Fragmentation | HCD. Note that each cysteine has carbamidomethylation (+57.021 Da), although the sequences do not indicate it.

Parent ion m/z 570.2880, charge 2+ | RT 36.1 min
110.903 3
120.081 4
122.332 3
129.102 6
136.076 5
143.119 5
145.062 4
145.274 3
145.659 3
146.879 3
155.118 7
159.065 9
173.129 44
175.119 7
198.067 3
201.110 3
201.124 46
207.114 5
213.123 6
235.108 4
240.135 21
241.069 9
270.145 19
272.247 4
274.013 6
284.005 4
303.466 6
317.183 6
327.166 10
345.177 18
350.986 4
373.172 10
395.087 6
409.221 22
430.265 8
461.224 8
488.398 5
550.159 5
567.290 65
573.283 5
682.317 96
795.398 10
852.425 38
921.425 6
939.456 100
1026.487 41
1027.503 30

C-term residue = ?
Arginine, R.

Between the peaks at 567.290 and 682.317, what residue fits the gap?
The gap is 115.027, which matches aspartate (D), residue mass 115.027.

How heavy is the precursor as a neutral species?
Computed: 1138.561 Da. Method: (m/z − 1.00728) × 2.

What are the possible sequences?
ISSGLDGTSFR
Estimated confidence: 0.99

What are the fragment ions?
175.119 → y1
409.221 → y3
567.290 → y5
682.317 → y6
795.398 → y7
852.425 → y8
939.456 → y9
1026.487 → y10
201.124 → b2
345.177 → b4
573.283 → b6
461.224 → y9-H2O++
270.145 → b3-H2O
327.166 → b4-H2O
173.129 → a2
317.183 → a4
145.062 → int. SG
207.114 → int. SF-CO
235.108 → int. SF
373.172 → int. SGLD
120.081 → immonium F